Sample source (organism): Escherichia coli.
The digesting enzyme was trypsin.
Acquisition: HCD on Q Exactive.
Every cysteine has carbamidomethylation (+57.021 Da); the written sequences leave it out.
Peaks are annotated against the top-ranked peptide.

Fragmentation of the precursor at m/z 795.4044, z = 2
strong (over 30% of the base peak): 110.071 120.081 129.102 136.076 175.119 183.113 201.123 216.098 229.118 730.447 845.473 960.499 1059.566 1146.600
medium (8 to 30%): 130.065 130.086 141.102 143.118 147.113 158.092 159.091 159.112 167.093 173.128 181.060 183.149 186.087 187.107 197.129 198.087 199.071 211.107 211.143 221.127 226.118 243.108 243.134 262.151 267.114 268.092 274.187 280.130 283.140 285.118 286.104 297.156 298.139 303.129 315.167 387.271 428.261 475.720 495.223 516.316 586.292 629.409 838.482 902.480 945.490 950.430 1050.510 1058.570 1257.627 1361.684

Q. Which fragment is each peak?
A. 175.12 y1, 274.19 y2, 387.27 y3, 516.32 y4, 730.45 y6, 845.47 y7, 960.50 y8, 1059.57 y9, 1146.60 y10, 1361.68 y12, 229.12 b2, 158.09 y1-NH3, 1257.63 y11-NH3, 211.11 b2-H2O, 298.14 b3-H2O, 201.12 a2, 159.11 internal VS-CO, 187.11 internal VS, 198.09 internal SQ-H2O, 216.10 internal SQ, 243.13 internal IE, 285.12 internal SQS-H2O, 297.16 internal VSQ-H2O, 303.13 internal SQS, 315.17 internal VSQ

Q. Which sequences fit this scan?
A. EVSQSVDDTIELVR
Assignment confidence: 0.99

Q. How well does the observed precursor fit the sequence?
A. That is an error of -0.1 ppm, since the calculated m/z is 795.4045.

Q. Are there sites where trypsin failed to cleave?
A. It has none.